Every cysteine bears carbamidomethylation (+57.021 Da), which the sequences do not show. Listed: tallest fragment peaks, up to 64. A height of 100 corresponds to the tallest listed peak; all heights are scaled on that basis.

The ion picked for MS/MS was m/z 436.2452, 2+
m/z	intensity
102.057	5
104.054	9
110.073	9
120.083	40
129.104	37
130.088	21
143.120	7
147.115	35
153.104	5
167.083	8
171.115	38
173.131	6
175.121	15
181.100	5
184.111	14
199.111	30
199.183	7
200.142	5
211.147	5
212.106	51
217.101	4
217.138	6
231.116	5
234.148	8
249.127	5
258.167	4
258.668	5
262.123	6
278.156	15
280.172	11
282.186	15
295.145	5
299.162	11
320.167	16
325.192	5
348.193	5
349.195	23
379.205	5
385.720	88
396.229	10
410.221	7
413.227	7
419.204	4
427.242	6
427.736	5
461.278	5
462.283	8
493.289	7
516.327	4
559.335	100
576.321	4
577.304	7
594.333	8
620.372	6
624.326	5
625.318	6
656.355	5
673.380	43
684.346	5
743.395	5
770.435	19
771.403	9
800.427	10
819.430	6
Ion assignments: 104.054 -> immonium M, 129.104 -> y1-H2O+, 130.088 -> y1-NH3+, 147.115 -> y1+, 171.115 -> a2+, 181.100 -> b2-H2O+, 184.111 -> PN-CO internal, 199.111 -> b2+, 211.147 -> PL internal, 212.106 -> PN internal, 278.156 -> y2+, 280.172 -> y5++, 282.186 -> PLA internal, 295.145 -> b3-H2O+, 325.192 -> NPL internal, 349.195 -> y3+, 385.720 -> y7++, 396.229 -> NPLA internal, 413.227 -> PLAM internal, 427.242 -> parent-H2O++, 427.736 -> parent-NH3++, 462.283 -> y4+, 559.335 -> y5+, 576.321 -> b6-H2O+, 577.304 -> b6-NH3+, 594.333 -> b6+, 624.326 -> PNPLAM internal, 656.355 -> y6-NH3+, 673.380 -> y6+, 770.435 -> y7+
Candidates, best first:
1. TPNPLAMK (prob. 0.99)
Formula: C38H66N10O11S
Error: +14.4 ppm
Bonds covered: 7 of 7
Protein match: Putative N-terminal domain scaffold protein Nfu/NifU (BTBSAS_140016, A0A1D2LA25)
Residues: 9-16
Observed mass: 870.476 Da
Residues whose order the peaks leave open: none

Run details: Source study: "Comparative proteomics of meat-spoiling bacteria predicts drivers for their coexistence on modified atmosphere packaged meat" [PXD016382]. Digested with trypsin. The mass spectrometer used was Q Exactive HF-X, with HCD as the fragmentation method.